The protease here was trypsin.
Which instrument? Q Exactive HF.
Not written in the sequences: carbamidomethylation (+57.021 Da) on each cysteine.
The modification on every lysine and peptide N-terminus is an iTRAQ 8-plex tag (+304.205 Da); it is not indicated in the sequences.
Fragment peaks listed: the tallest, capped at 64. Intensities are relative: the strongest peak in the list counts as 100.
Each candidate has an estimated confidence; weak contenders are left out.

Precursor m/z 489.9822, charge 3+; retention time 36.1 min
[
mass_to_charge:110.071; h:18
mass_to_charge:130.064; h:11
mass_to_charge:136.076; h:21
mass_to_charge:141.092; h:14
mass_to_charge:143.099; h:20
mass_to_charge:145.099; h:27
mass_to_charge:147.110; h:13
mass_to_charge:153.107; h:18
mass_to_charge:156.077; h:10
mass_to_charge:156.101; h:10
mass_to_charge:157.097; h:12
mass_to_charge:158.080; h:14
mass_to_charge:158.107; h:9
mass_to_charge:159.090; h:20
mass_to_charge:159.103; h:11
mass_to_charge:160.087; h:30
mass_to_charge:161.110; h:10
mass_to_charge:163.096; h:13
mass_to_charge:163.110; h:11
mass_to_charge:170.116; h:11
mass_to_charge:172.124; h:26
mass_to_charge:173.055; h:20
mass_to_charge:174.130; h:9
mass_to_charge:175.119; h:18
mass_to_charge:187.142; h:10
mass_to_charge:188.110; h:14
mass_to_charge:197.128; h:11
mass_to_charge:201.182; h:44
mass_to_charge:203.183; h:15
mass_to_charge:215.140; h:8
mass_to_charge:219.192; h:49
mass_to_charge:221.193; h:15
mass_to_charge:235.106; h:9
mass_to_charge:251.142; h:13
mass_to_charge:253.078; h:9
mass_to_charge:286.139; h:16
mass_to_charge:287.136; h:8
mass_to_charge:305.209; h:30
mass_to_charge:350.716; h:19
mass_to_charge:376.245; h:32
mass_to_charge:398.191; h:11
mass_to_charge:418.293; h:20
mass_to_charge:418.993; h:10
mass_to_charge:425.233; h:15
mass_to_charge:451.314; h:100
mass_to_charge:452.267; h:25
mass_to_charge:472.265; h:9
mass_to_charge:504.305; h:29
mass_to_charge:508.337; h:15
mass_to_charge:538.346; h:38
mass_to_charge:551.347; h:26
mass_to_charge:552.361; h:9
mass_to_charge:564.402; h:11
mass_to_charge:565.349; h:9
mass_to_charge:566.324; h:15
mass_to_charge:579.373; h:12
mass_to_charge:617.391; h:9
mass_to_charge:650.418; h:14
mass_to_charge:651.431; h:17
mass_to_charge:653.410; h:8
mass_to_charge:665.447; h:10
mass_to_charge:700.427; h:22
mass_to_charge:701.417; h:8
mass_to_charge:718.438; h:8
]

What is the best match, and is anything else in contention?
AQLTVLSK
Probability: 99%

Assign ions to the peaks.
305.209: intact tag | 376.245: b1+ | 451.314: y1+ | 504.305: b2+ | 538.346: y2+ | 617.391: b3+ | 651.431: y3+ | 700.427: b4-H2O+ | 701.417: b4-NH3+ | 718.438: b4+

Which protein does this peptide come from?
I-connectin (C7M84_016129, A0A3R7NSY1), residues 923 to 930 (shared; other genes: 1).

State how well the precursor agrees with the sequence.
With a calculated m/z of 489.9833, the error comes to -2.3 ppm.

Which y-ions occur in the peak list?
y1, y2 and y3.

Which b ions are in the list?
b1, b2, b3 and b4.